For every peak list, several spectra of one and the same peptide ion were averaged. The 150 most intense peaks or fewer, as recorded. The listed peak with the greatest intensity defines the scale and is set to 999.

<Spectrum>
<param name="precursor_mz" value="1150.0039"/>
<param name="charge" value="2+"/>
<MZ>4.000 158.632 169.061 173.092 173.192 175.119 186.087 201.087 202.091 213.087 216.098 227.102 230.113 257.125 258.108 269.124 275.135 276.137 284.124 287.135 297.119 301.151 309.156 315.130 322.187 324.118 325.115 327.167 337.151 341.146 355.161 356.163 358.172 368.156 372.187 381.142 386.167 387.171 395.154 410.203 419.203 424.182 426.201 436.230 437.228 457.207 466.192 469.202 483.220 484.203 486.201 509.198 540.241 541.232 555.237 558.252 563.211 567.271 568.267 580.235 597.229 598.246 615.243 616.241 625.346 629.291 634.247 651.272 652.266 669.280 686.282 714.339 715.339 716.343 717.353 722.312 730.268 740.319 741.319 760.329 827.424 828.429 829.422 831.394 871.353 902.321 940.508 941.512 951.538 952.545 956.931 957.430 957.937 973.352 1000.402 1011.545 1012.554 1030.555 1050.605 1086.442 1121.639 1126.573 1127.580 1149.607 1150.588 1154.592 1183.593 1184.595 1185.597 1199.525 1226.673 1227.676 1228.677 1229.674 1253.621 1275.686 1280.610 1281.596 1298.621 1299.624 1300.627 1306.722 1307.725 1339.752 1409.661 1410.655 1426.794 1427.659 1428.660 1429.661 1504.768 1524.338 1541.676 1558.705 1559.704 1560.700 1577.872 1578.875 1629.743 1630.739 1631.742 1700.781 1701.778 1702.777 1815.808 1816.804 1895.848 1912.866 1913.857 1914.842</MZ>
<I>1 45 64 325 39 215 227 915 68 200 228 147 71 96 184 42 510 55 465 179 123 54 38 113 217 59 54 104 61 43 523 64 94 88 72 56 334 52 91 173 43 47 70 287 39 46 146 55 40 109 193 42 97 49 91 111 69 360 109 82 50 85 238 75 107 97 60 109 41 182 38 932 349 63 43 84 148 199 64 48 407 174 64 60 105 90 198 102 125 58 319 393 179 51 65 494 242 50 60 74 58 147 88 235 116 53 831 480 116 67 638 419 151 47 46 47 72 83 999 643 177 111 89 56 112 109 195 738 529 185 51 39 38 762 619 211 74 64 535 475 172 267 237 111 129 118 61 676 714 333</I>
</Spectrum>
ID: AEGQ(deam)PDAAMEDGDALIFMNFR - 0.99
Modified residues: deamidation on Q4
Molecular formula: C98H147N25O35S2
Backbone bonds with an ion: 19 of 20
From protein: 2,3-bisphosphoglycerate-independent phosphoglycerate mutase (gpmI, P37689)
Residues: 243-263
Order not fixed by the main ion series: A1-E2
Marked peaks:
175.119 y1
322.187 y2
436.230 y3
567.271 y4
714.339 y5
827.424 y6
940.508 y7
1011.545 y8
1126.573 y9
1183.593 y10
1298.621 y11
1427.659 y12
1558.705 y13
1629.743 y14
1700.781 y15
1815.808 y16
1912.866 y17
956.931 y17 2+
201.087 b2
258.108 b3
484.203 b5
419.203 y3-NH3
1280.610 y11-H2O
1281.596 y11-NH3
1409.661 y12-H2O
1541.676 y13-NH3
466.192 b5-H2O
173.092 a2
230.113 a3
213.087 internal PD
227.102 internal Q(deam)P
284.124 internal GQ(deam)P
355.161 internal PDAA
486.201 internal PDAAM
615.243 internal PDAAME
202.091 b2 13C
356.163 internal PDAA 13C
437.228 y3 13C
568.267 y4 13C
616.241 internal PDAAME 13C
715.339 y5 13C
716.343 y5 13C2
717.353 y5 13C3
828.429 y6 13C
829.422 y6 13C2
941.512 y7 13C
957.430 y17 2+ 13C
957.937 y17 2+ 13C2
1012.554 y8 13C
1127.580 y9 13C
1184.595 y10 13C
1185.597 y10 13C2
1299.624 y11 13C
1300.627 y11 13C2
1410.655 y12-H2O 13C
1428.660 y12 13C
1429.661 y12 13C2
1559.704 y13 13C
1560.700 y13 13C2
1630.739 y14 13C
1631.742 y14 13C2
1701.778 y15 13C
1702.777 y15 13C2
1816.804 y16 13C
1913.857 y17 13C
1914.842 y17 13C2

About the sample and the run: Source organism: Escherichia coli. Ions fragmented via HCD.